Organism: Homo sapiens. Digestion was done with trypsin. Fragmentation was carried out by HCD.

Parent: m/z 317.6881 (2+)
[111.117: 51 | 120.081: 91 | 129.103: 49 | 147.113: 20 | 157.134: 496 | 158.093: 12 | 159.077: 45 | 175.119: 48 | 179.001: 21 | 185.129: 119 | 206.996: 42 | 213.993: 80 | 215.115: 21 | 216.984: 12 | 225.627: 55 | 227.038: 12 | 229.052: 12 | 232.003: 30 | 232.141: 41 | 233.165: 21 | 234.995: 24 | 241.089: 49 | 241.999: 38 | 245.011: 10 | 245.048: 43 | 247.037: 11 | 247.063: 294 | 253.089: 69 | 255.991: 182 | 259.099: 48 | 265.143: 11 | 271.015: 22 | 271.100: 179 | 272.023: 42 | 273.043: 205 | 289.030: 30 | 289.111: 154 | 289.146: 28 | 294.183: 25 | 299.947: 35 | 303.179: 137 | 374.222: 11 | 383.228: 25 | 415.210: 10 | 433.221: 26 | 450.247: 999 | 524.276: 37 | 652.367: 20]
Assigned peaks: Imm-F at 120.081 | a2 at 157.134 | y1-NH3 at 158.093 | y1 at 175.119 | b2 at 185.129 | y2-NH3 at 215.115 | y4++ at 225.627 | y2 at 232.141 | y3 at 303.179 | y4-NH3 at 433.221 | y4 at 450.247
Plausible peptides:
  AIFAGR (fairly high, 90%)
PTMs: none | Molecular formula: C29H47N9O7 | Theoretical neutral mass: 633.3598 Da | Precursor mass error: +2.8 ppm | Bond coverage: 4 of 5 | From protein: Beta-enolase (ENO3, P13929) | Protein's organism: Homo sapiens